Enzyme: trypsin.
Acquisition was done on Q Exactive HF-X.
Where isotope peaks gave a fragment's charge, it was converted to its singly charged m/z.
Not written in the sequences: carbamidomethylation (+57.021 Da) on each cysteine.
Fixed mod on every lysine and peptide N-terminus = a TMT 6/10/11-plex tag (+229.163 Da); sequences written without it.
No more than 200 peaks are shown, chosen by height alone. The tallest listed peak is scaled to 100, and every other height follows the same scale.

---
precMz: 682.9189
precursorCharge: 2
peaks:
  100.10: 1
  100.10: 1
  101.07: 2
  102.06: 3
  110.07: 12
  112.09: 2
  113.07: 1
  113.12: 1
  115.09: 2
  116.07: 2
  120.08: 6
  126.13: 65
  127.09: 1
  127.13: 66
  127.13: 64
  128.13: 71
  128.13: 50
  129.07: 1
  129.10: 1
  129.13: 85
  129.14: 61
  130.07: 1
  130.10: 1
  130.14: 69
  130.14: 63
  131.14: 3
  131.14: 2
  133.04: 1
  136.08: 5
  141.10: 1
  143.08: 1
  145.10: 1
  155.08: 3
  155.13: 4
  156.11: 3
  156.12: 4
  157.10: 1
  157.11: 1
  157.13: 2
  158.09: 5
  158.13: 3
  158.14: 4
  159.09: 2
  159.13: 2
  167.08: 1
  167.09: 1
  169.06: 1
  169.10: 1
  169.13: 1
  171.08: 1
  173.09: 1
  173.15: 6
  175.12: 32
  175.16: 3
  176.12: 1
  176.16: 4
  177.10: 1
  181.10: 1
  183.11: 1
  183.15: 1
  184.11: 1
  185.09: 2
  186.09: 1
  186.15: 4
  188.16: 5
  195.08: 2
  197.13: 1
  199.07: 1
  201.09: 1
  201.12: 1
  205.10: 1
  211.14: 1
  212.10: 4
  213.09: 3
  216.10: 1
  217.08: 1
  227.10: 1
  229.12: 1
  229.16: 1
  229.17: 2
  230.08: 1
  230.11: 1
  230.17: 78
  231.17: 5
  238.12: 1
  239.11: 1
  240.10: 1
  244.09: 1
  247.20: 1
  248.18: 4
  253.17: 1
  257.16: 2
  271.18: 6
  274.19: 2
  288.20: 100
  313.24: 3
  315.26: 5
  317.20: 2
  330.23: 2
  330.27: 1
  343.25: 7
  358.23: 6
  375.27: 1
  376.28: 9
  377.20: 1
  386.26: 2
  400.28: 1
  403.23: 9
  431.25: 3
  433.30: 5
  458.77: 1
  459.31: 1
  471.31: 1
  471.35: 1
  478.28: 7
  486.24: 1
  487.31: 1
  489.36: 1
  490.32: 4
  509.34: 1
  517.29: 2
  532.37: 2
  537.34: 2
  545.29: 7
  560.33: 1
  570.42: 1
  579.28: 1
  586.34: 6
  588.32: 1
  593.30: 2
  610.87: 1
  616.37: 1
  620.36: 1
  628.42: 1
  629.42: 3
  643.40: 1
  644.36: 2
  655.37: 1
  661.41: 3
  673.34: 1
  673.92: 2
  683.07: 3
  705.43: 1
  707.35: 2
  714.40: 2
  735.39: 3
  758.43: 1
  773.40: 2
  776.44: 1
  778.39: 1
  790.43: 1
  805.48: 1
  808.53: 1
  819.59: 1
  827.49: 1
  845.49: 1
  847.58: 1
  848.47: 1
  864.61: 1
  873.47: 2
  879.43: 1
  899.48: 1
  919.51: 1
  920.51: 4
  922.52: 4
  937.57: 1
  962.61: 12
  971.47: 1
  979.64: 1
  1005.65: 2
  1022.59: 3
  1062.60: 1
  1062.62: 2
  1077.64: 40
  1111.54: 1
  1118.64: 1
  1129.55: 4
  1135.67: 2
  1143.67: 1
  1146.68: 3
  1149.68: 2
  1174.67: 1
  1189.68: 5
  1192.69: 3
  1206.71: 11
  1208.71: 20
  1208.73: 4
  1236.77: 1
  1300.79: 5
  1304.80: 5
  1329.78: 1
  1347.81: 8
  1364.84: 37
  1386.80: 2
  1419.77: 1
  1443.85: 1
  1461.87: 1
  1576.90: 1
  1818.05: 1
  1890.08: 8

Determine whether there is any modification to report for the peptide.
No, none to report.

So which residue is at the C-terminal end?
It is arginine (R).

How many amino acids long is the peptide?
It has 7 residues.

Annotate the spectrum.
175.12: y1 +R; 288.20: y2 +I; 403.23: y3 +D; 1022.59: y6 +FKD; 343.25: b1 +L; 490.32: b2 +F; 847.58: b3 +K; 962.61: b4 +D; 1077.64: b5 +D; 157.11: y1-H2O; 158.09: y1-NH3; 271.18: y2-NH3; 315.26: a1; 819.59: a3; 673.92: parent-H2O^2; 1364.84: parent; 588.32: internal KDD; 620.36: internal FKD; 735.39: internal FKDD; 112.09: immonium R-NH3; 120.08: immonium F; 230.17: cleaved tag; 126.13: reporter ion; 127.13: reporter ion; 127.13: reporter ion; 128.13: reporter ion; 128.13: reporter ion; 129.13: reporter ion; 129.14: reporter ion; 130.14: reporter ion; 130.14: reporter ion; 131.14: reporter ion; 131.14: reporter ion; 176.12: y1 iso1; 231.17: cleaved tag iso1

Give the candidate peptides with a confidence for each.
LFKDDIR, probability 98%

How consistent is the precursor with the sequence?
Since the calculated m/z is 682.9187, the error works out to +0.2 ppm.